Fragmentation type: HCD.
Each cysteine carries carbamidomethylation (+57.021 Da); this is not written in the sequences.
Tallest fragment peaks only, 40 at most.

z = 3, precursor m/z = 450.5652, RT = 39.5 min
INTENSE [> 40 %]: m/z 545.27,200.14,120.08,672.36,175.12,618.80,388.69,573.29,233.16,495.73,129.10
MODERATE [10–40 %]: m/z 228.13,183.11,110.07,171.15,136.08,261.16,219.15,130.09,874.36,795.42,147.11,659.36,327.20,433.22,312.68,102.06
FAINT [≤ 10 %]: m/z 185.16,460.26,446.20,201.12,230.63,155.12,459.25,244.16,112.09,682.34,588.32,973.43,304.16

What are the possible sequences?
IFVVDSNDRER
Assignment confidence: 99%
Other candidates: n/a

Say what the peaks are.
immonium E = 102.06, immonium R-NH3 = 112.09, immonium F = 120.08, y1 = 175.12, y3++ = 230.63, a2 = 233.16, b2 = 261.16, y2 = 304.16, y6++ = 388.69, y7++ = 446.20, y3 = 460.26, y8++ = 495.73, y9++ = 545.27, y10++ = 618.80, y7-NH3 = 874.36, y8-NH3 = 973.43